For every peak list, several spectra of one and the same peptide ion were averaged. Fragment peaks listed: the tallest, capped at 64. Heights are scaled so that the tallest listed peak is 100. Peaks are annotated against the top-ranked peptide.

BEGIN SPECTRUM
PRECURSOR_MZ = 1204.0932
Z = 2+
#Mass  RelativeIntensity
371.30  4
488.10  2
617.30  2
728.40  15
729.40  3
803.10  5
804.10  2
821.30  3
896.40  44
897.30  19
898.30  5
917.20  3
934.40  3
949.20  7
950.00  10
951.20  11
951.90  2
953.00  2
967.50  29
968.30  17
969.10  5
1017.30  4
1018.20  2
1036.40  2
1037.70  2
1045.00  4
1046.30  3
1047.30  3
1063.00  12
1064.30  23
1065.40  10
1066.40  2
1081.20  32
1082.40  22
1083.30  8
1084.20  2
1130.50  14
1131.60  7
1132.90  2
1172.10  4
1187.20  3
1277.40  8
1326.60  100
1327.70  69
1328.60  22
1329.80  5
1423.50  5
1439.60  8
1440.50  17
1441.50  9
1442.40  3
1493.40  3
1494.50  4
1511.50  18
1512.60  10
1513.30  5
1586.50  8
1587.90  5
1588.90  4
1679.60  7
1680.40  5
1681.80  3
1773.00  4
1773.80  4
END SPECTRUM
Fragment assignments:
371.30: y3+
488.10: b4-H2O+
728.40: y6+
729.40: y6+ isotope
803.10: b6-H2O+
821.30: b6+
896.40: y8+
897.30: y8+ isotope
951.20: b7-NH3+
967.50: y9+
1064.30: b8-NH3+
1065.40: b8-NH3+ isotope
1081.20: b8+
1130.50: y10+
1131.60: y10+ isotope
1277.40: b10+
1326.60: y12+
1327.70: y12+ isotope
1423.50: b11-NH3+
1439.60: y13+
1440.50: b11+
1441.50: b11+ isotope
1494.50: b12-NH3+
1511.50: b12+
1512.60: b12+ isotope
1679.60: b14+
1680.40: b14+ isotope
Interpretation: ENFDEWM[Oxidation]IPVYAPAPFIPVR
How sure: high
PTMs: oxidation on M7
Elemental formula: C115H163N25O30S
Calculated mass: 2406.1718 Da
From protein: Succinylornithine transaminase (astC, P77581)
Residues the ladder does not order: E1-W6, P9-V10, P13-A14, P15-I17, P18-R20

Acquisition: Organism: Escherichia coli. Spectra were acquired by CID fragmentation. Fragment tolerance: 0.5 m/z.